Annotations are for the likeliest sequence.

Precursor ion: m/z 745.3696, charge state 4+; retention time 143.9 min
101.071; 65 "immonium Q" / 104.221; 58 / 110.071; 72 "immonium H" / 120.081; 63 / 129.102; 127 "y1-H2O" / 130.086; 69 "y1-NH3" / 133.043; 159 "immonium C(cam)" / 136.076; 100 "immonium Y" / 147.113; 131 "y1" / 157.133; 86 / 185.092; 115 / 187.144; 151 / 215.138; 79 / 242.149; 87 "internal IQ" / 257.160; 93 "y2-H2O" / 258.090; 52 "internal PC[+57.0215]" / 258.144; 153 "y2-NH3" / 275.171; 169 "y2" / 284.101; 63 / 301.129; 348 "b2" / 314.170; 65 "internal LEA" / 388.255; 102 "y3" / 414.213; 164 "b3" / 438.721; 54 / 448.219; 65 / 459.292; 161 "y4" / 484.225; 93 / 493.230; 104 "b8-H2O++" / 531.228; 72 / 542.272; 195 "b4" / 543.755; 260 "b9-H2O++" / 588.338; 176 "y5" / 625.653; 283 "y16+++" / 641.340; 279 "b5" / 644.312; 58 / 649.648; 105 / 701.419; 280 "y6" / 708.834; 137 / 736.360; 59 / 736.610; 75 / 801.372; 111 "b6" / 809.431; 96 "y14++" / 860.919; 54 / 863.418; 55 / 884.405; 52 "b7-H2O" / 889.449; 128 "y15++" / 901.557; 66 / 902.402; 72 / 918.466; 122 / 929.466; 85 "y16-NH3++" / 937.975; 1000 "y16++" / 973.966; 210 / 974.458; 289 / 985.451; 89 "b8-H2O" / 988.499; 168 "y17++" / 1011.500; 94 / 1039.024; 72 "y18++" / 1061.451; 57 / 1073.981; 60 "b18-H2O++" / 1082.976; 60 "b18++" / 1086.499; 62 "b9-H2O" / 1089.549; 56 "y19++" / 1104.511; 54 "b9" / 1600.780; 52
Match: YHIQVC[+57.0215]TTTPC[+57.0215]MLRNSDSILEAIQK [very strong, 99%]
PTMs: carbamidomethylation on C6 and carbamidomethylation on C11 | Formula: C126H208N36O41S3 | Theoretical neutral mass: 2977.4460 Da | Precursor mass error: +1.1 ppm | Neutral mass: 2977.449 Da

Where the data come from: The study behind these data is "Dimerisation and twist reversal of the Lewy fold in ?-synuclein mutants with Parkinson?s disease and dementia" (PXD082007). Species: Homo sapiens. Sample details: material: brain; extract: sarkosyl-insoluble fraction; method: label-free LC-MS/MS, Q Exactive Plus. Proteolysis: trypsin. Fragment ions were generated by HCD.